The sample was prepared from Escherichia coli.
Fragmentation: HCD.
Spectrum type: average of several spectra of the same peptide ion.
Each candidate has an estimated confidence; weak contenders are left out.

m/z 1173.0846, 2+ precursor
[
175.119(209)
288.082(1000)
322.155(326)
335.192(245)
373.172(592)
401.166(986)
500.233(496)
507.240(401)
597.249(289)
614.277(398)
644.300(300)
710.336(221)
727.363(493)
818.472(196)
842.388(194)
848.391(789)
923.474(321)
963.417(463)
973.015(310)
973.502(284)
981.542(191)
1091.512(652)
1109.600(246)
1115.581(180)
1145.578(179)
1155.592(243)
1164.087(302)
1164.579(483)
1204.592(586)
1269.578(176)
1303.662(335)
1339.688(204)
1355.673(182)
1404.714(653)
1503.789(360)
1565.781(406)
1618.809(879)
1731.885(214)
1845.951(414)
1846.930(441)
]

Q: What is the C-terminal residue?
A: Lysine (K)

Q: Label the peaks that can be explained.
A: b3 = 288.082, b4 = 401.166, y15 = 1618.809, y8 = 848.391, y13 = 1404.714, y10 = 1091.512, a4 = 373.172, y11 = 1204.592, b5 = 500.233, b7 = 727.363, parent-17^2 = 1164.579, y9 = 963.417, y17 13C = 1846.930, y17 = 1845.951, y5 = 507.240, b6 = 614.277, y14 = 1503.789, y12 = 1303.662, y17^2 = 923.474, y18^2 = 973.015, parent-18^2 = 1164.087, y6 = 644.300, b6-17 = 597.249, y18^2 13C = 973.502, y3 = 335.192, b7-17 = 710.336, y16 = 1731.885, b8 = 842.388, y21^2 = 1115.581

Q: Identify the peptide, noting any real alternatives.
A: DGDIVNIDVTVIKDGFHGDTSK
Chance of being right: 99%

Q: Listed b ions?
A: b3, b4, b5, b6, b7 and b8.